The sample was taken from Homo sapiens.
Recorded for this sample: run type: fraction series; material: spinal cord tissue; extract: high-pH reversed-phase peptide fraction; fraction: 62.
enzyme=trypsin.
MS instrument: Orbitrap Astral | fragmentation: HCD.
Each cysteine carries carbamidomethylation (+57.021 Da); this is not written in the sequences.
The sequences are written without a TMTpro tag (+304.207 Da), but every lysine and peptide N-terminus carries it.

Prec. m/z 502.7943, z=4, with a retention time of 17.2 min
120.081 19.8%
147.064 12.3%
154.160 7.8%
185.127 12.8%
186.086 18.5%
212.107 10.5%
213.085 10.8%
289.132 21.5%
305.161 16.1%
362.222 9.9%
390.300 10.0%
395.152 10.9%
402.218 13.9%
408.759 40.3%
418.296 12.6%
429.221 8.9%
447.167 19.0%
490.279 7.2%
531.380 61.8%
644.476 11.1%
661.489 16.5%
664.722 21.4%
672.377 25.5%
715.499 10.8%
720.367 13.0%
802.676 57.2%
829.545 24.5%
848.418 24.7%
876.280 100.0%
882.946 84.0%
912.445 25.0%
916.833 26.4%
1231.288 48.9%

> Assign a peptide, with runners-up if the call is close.
ILLANFLAQTEALMR
Estimated confidence: high

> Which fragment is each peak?
immonium F = 120.08; y2-NH3 = 289.13; a1 = 390.30; y3-NH3 = 402.22; b1 = 418.30; y4 = 490.28; b2 = 531.38; b4 = 715.50; y6 = 720.37; b5 = 829.55; y7 = 848.42

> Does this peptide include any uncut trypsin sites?
None were missed.

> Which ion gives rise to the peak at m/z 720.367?
m/z 720.367 is due to y6, that is, the last 6 residues (TEALMR), charge 1+.